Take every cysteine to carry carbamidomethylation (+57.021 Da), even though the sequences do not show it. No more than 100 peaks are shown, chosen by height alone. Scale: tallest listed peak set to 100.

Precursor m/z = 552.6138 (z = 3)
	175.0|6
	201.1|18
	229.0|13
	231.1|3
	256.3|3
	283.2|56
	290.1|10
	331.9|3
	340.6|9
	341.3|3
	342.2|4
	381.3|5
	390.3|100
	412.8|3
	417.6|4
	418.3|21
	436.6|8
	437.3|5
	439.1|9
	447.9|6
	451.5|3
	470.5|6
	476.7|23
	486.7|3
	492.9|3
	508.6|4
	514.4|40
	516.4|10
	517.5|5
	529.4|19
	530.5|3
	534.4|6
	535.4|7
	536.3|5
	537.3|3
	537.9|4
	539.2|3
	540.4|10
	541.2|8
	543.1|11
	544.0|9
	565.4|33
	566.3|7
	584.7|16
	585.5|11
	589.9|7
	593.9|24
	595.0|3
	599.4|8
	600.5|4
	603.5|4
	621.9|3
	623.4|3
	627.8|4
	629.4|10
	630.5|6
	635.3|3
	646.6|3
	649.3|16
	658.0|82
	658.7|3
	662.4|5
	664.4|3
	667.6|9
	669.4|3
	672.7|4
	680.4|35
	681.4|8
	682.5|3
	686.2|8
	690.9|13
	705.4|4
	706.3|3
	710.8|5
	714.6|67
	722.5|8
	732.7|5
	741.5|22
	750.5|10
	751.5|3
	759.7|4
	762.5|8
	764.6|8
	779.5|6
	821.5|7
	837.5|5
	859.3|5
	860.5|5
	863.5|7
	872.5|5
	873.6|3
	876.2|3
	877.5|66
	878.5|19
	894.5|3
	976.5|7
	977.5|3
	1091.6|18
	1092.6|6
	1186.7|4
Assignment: DLLKEYDVDFKDR
Probability: 99%
Molecular formula: C74H114N18O25
Organism: Staphylococcus aureus
Assignments: 290.1 is y2, 418.3 is y3, 565.4 is y4, 283.2 is y4^2, 680.4 is y5, 340.6 is y5^2, 779.5 is y6, 390.3 is y6^2, 894.5 is y7, 447.9 is y7^2, 529.4 is y8^2, 1186.7 is y9, 593.9 is y9^2, 658.0 is y10^2, 714.6 is y11^2, 476.7 is y11^3, 514.4 is y12^3, 229.0 is b2, 342.2 is b3, 599.4 is b5, 877.5 is b7, 976.5 is b8, 1091.6 is b9, 741.5 is b12^2, 662.4 is y5-18, 201.1 is a2, 649.3 is y10-17^2 or y10-18^2, 566.3 is y4+i, 600.5 is b5+i, 681.4 is y5+i, 878.5 is b7+i, 977.5 is b8+i, 1092.6 is b9+i

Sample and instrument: The origin of the sample is Staphylococcus aureus subsp. aureus str. Newman. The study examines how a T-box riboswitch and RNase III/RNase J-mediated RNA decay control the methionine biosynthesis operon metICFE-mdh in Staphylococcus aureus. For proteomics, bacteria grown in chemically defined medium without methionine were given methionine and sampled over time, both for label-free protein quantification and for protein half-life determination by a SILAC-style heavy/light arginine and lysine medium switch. Digestion enzyme: trypsin. Fragmentation used: CID. Low-resolution MS/MS; allow 0.5 m/z on fragment masses.